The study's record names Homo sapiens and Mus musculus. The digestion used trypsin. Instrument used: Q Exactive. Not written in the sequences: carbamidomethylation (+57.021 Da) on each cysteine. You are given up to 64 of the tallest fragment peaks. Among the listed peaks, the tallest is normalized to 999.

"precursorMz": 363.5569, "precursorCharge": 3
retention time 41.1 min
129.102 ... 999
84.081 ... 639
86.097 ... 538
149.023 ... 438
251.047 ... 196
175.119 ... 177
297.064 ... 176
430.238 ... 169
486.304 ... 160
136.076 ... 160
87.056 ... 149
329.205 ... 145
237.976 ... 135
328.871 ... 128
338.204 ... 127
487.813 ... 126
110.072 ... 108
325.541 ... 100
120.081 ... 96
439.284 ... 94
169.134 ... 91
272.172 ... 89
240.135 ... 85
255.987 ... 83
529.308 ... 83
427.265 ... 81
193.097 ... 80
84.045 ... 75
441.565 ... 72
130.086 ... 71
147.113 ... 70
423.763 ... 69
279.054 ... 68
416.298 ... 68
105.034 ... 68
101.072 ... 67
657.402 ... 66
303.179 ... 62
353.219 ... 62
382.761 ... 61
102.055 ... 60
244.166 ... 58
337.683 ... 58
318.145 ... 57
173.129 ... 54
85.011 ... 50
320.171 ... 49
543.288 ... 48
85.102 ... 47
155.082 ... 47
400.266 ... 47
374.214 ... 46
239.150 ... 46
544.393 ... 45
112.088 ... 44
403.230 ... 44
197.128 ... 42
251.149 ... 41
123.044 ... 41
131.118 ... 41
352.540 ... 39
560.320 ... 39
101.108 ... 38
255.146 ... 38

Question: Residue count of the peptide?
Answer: 9 residues long.

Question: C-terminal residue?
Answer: K, lysine.

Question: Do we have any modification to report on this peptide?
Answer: No, none to report.

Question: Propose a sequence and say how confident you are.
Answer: NPGYIKLRK
P(correct): 0.98
Runners-up: none

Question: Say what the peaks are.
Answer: y1-H2O = 129.102, imm. K-NH3 = 84.081, imm. L/I = 86.097, imm. Y = 136.076, a1 = 87.056, y8^2 = 487.813, y8^3 = 325.541, y7^2 = 439.284, y1-NH3 = 130.086, y1 = 147.113, y3 = 416.298, y4 = 544.393, imm. R-NH3 = 112.088, imm. K = 101.108